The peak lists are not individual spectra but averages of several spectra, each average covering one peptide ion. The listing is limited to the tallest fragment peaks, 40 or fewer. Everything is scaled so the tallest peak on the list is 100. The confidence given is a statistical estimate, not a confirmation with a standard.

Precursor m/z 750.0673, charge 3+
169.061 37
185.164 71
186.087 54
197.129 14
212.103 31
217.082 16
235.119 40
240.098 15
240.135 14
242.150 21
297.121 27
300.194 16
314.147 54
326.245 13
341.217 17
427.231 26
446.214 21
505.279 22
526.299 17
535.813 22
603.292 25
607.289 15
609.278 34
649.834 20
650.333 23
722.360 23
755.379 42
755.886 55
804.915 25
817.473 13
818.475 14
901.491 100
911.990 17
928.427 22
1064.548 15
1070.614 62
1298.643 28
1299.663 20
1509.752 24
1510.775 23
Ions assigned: y4 at 505.279, y8 at 901.491, y9 at 1064.548, y11++ at 649.834, y13++ at 755.886, b2 at 186.087, b3 at 314.147, b4 at 427.231, b5 at 526.299, b2-NH3 at 169.061, b3-NH3 at 297.121, b8-NH3 at 818.475, b17-H2O++ at 911.990, VP internal at 197.129, PN internal at 212.103, PH internal at 235.119, QL internal at 242.150, LVL internal at 326.245, QLV internal at 341.217, y11++ M+1 at 650.333
Candidate peptides:
1. GQQLVLVPN(deam)PHYPGNKPNFK | 90%
Formula: C104H158N28O28
Matched intensity: 54%
Bond coverage: 9 of 19
Protein match: Probable D,D-dipeptide-binding periplasmic protein DdpA (ddpA, P76128)
Location: 206-225
Protein's organism: Escherichia coli
Residues whose order the peaks leave open: G1-Q2, L6-V7, P8-N9, P10-H11, P13-K16, P17-K20

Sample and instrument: The sample was taken from Escherichia coli. Fragmented using HCD.